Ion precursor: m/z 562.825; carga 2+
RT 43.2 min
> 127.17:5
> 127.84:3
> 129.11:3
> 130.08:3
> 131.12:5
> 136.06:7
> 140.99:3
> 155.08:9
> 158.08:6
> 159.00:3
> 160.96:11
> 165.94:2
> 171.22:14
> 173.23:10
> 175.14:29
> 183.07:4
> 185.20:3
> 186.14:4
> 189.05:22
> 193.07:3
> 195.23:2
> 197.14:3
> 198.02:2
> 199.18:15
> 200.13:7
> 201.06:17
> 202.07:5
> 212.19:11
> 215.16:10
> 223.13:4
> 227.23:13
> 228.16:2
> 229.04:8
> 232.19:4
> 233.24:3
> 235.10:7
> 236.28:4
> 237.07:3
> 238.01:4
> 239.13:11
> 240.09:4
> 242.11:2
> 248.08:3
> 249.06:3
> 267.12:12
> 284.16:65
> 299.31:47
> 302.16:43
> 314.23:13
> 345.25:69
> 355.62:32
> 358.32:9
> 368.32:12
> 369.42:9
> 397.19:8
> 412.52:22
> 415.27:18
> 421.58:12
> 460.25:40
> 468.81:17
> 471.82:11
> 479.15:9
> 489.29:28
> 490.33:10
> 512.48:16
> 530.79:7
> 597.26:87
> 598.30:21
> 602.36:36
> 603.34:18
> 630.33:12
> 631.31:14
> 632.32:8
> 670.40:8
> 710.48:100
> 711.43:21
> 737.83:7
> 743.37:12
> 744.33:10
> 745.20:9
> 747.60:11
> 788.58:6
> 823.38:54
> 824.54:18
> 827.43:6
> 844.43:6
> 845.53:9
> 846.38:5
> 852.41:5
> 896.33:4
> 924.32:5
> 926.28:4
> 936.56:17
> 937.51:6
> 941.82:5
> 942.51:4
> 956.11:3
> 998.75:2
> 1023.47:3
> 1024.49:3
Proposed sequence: TSLLLHDIGR [firm, 99%]
PTMs: none; Chemical formula: C49H85N15O15; Calculated mass: 1123.6350 Da; Intensity explained: 57%; Bond coverage: 9 of 9; Organism: Mycolicibacterium smegmatis; Precursor neutral mass: 1123.635 Da; Stretches of unproven order: none
Fragment ions:
710.48  y6
597.26  y5
345.25  y3
284.16  b3-H2O
823.38  y7
299.31  y5 2+
302.16  b3
460.25  y4
355.62  y6 2+
175.14  y1
412.52  y7 2+
189.05  b2
711.43  y6 13C
598.30  y5 13C
824.54  y7 13C
415.27  b4
936.56  y8
468.81  y8 2+
512.48  y9 2+
215.16  y2-NH3
397.19  b4-H2O
937.51  y8 13C
158.08  y1-NH3
232.19  y2

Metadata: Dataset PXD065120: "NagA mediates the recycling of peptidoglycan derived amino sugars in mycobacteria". This sample is of Mycolicibacterium smegmatis origin. The sample: material: whole cells; medium: Middlebrook 7H9; time: mid-exponential phase (OD600 0.8); genotype: nagA deletion mutant. The digest was prepared with trypsin. What were the spectra measured on? Orbitrap Fusion. Fragment m/z values are accurate only to about 0.5.